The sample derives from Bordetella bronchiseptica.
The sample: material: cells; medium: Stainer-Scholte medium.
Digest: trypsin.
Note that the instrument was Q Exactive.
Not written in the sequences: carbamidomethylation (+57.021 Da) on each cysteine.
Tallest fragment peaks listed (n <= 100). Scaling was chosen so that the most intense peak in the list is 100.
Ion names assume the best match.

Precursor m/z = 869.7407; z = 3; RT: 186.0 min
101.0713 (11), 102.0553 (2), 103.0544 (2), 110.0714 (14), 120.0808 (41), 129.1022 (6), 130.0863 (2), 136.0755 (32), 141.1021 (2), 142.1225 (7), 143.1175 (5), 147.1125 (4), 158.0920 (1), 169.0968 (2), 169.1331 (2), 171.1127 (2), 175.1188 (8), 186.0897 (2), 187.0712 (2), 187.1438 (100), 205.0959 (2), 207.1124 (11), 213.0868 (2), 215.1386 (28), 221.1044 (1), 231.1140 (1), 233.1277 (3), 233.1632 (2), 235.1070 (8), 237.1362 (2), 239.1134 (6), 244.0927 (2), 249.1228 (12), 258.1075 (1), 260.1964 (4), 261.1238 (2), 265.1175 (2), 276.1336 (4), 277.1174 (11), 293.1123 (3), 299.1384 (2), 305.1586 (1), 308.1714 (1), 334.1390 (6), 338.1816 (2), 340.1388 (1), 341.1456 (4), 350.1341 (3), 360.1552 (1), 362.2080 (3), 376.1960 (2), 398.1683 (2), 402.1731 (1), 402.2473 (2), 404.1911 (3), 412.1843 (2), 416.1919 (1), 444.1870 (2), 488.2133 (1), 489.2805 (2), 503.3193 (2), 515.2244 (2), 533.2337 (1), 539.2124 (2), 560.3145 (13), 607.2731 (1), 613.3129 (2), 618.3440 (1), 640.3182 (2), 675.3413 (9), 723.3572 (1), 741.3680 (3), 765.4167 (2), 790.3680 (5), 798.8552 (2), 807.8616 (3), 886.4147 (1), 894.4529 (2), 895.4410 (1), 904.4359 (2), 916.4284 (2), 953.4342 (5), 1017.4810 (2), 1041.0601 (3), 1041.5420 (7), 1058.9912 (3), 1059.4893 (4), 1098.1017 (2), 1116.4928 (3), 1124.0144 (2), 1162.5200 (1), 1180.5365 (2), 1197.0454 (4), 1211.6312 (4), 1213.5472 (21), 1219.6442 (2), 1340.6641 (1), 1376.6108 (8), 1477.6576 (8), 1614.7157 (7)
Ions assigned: {"102.0553": "immonium E", "110.0714": "immonium H", "120.0808": "immonium F", "136.0755": "immonium Y", "143.1175": "internal AV-CO", "158.0920": "y1-NH3", "171.1127": "internal AV", "175.1188": "y1", "187.0712": "internal EG", "187.1438": "a2", "205.0959": "internal GF", "215.1386": "b2", "221.1044": "internal HT-H2O", "233.1277": "internal YP-CO", "237.1362": "internal VH", "239.1134": "internal HT", "249.1228": "internal FE-CO", "258.1075": "internal EGA", "261.1238": "internal YP", "265.1175": "internal TY", "276.1336": "internal AGF", "277.1174": "internal FE", "308.1714": "internal AVH", "334.1390": "internal FEG", "338.1816": "internal VHT", "362.2080": "b3", "402.2473": "y4", "489.2805": "y5", "539.2124": "internal PYYD", "560.3145": "y6", "607.2731": "y11^2+", "675.3413": "y7", "790.3680": "y8", "798.8552": "y14-H2O^2+", "807.8616": "y14^2+", "953.4342": "y9", "1058.9912": "y20^2+", "1059.4893": "y20^2+ M+1", "1116.4928": "y10", "1197.0454": "y22^2+", "1213.5472": "y11", "1376.6108": "y12", "1477.6576": "y13", "1614.7157": "y14"}
Rank 1: TIFEGAGFAVHTYPYYDDASGGLR
Probability correct: 99%
Runners-up: n/a
Modifications: none
Chemical formula: C120H167N29O37
Precursor mass error: -2.9 ppm
Share of listed intensity explained: 73%
Backbone bonds with an ion: 15 of 23
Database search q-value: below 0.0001
Source protein: Aromatic-amino-acid transaminase TyrB (tyrB, A0ABR4RGW2)
Organism: Bordetella bronchiseptica
Precursor neutral mass: 2606.200 Da